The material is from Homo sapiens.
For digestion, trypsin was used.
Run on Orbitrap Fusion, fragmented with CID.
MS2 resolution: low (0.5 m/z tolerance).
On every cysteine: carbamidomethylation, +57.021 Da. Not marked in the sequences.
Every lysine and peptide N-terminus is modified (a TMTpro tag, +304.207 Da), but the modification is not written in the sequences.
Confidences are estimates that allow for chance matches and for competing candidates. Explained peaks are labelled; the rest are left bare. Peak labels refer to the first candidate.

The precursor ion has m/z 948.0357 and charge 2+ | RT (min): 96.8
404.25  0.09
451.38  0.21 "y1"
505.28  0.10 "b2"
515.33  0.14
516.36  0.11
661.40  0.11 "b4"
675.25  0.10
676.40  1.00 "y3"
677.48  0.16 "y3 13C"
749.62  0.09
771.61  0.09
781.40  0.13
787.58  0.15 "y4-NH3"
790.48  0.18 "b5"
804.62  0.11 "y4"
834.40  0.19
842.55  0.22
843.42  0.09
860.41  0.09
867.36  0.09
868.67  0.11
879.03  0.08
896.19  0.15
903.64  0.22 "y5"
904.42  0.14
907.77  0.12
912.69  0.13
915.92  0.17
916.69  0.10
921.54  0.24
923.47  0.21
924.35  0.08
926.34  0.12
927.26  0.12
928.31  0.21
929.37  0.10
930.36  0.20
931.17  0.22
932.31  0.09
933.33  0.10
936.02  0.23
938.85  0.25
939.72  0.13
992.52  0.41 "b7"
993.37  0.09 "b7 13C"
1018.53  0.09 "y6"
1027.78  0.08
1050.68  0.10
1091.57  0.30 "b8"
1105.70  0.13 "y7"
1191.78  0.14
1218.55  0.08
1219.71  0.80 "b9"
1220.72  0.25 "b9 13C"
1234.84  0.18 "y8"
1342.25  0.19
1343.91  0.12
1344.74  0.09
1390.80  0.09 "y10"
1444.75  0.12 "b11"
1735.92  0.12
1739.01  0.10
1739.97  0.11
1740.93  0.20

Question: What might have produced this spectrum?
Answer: SLGVESDVQPQK [firm]